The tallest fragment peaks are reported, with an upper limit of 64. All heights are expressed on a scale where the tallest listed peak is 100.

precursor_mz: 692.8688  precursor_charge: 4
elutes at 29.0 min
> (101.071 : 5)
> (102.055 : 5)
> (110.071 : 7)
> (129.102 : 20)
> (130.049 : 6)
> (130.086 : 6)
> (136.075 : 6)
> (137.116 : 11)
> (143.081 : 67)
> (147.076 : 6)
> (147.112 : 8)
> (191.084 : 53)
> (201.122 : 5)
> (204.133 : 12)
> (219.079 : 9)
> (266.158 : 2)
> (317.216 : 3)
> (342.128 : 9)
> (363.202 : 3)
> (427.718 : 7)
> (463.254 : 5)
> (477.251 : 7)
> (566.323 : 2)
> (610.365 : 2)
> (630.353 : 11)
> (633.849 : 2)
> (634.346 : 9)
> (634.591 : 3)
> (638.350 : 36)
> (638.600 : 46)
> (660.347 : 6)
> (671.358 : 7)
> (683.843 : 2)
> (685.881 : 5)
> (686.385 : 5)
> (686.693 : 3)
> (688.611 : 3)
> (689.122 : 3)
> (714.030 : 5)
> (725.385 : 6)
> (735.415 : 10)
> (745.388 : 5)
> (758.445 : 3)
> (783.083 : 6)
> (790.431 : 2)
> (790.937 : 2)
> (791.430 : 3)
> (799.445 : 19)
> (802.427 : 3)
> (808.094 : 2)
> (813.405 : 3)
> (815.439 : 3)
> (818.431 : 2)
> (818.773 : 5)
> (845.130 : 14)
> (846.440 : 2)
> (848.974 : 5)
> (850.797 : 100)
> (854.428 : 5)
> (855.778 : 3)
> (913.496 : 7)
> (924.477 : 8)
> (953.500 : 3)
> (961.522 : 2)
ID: SMPIRKDDEVQVVRGHYKGQQIGK
Certainty: very high
Chemical formula: C119H198N38O36S
Share of listed intensity explained: 64%
Residues whose order the peaks leave open: S1-M2, P3-D8, V13-H16, G19-Q21
Peaks accounted for: 147.112 y1 +K; 204.133 y2 +G; 317.216 y3 +I; 630.353 y6 +GQQ; 758.445 y7 +K; 685.881 y12(2+); 735.415 y13(2+) +V; 799.445 y14(2+) +Q; 848.974 y15(2+) +V; 566.323 y15(3+); 913.496 y16(2+) +E; 850.797 y22(3+); 638.350 y22(4+); 219.079 b2 +SM; 924.477 b16(2+); 855.778 b22(3+); 129.102 y1-H2O; 130.086 y1-NH3; 790.937 y14-NH3(2+); 818.431 b14-H2O(2+); 191.084 a2; 688.611 prec-NH3(4+); 610.365 int PIRKD; 725.385 int PIRKDD; 101.071 immonium Q; 102.055 immonium E; 110.071 immonium H; 136.075 immonium Y; 638.600 y22(4+) isotope; 686.385 y12(2+) isotope

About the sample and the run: The sample material stems from Homo sapiens. Sample details: material: cell lysate; method: SILAC, Q Exactive; silac pair: MCF-10A vs MCF-7. Enzyme used for proteolysis: trypsin. Dissociation method: HCD.